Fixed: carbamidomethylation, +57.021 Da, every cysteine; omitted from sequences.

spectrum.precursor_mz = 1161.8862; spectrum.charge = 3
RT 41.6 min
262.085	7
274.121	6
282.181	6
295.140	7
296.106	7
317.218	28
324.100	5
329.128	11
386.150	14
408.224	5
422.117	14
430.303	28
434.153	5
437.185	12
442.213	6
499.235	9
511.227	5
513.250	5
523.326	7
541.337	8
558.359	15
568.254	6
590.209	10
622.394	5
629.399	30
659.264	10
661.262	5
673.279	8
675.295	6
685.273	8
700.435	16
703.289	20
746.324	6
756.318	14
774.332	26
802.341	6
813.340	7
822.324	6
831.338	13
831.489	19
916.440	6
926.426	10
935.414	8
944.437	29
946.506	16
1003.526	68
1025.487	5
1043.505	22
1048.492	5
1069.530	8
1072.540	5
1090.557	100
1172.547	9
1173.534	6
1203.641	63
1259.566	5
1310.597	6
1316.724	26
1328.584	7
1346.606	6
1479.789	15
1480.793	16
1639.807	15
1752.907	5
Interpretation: TCCPALAGLVESSPQCLCYLLSGDMAAQLGIK
Conf.: 99%
Mods: only the fixed ones; Theoretical neutral mass: 3482.6376 Da; Explained intensity: 88%; Measured neutral mass: 3482.637 Da
Fragment assignments: 262.085 is b(2); 274.121 is CL internal; 282.181 is PAL internal; 296.106 is CY-CO internal; 317.218 is y(3); 324.100 is CY internal; 329.128 is CPA internal; 386.150 is PQC internal; 422.117 is b(3); 430.303 is y(4); 434.153 is CLC internal; 437.185 is LCY internal; 442.213 is CPAL internal; 499.235 is PQCL internal; 523.326 is PALAGL internal; 541.337 is y(5)-NH3; 558.359 is y(5); 590.209 is b(5); 629.399 is y(6); 659.264 is PQCLC internal; 675.295 is a(6); 685.273 is b(6)-H2O; 700.435 is y(7); 703.289 is b(6); 756.318 is b(7)-H2O; 774.332 is b(7); 813.340 is b(8)-H2O; 822.324 is PQCLCY internal; 831.338 is b(8); 916.440 is a(9); 926.426 is b(9)-H2O; 944.437 is b(9); 946.506 is y(9); 1003.526 is y(10); 1025.487 is b(10)-H2O; 1043.505 is b(10); 1069.530 is y(19)++; 1072.540 is y(11)-H2O; 1090.557 is y(11); 1172.547 is b(11); 1203.641 is y(12); 1259.566 is b(12); 1316.724 is y(13); 1328.584 is b(13)-H2O; 1346.606 is b(13); 1479.789 is y(14); 1480.793 is y(14) iso1; 1639.807 is y(15); 1752.907 is y(16)

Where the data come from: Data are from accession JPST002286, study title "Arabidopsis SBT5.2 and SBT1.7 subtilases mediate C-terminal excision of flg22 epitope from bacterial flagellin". Sample conditions: organism: Arabidopsis thaliana; strain: Columbia; material: native 2D gel piece of submerged culture medium; genotype: wild type; medium: B5 liquid medium with 1% sucrose; extract: in-gel Lys-C/trypsin digest. Proteolysis: trypsin. Mass spectrometer Q Exactive, fragmentation HCD.